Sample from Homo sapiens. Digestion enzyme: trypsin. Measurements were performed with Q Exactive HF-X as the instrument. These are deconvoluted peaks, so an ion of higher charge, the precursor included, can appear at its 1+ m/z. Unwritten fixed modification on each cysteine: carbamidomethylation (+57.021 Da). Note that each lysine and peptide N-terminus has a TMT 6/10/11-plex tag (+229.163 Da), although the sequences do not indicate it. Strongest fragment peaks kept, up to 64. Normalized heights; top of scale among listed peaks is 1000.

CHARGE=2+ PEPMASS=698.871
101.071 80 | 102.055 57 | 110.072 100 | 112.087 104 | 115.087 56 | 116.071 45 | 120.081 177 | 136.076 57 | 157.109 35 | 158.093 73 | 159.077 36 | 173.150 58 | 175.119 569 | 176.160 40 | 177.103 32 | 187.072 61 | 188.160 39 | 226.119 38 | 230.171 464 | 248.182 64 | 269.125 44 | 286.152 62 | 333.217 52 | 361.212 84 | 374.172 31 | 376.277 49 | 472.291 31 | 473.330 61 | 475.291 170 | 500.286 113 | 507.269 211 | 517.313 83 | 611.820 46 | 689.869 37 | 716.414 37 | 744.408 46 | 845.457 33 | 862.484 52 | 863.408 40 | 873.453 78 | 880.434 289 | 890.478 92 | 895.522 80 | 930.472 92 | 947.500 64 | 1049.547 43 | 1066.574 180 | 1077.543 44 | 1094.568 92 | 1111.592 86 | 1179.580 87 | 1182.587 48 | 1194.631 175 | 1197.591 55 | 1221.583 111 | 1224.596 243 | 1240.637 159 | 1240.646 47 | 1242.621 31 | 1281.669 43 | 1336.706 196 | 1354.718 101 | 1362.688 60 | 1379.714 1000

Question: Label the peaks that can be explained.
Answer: {"101.071": "immonium Q", "102.055": "immonium E", "112.087": "immonium R-NH3", "120.081": "immonium F", "157.109": "y1-H2O", "158.093": "y1-NH3", "175.119": "y1", "230.171": "cleaved tag", "286.152": "y2-NH3", "333.217": "a1", "361.212": "b1", "374.172": "internal PFE", "500.286": "b2-NH3", "507.269": "y4", "517.313": "b2", "611.820": "b8²⁺", "689.869": "parent-H2O²⁺", "744.408": "b4-NH3", "862.484": "a5", "863.408": "y7-NH3", "873.453": "b5-NH3", "880.434": "y7", "890.478": "b5", "930.472": "b6-NH3", "947.500": "b6", "1066.574": "a7", "1077.543": "b7-NH3", "1094.568": "b7"}

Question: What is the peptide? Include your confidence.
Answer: MRPFEGFQR, probability 0.99

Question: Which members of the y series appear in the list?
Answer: y1, y4 and y7.

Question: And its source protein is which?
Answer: Heterogeneous nuclear ribonucleoprotein U-like protein 1 (HNRNPUL1, Q9BUJ2), residues 518 to 526.

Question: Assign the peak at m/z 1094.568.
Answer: The m/z 1094.568 peak is b7, meaning the first 7 residues (MRPFEGF), charge 1+.

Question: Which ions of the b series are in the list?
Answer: b1, b2, b5, b6, b7 and b8.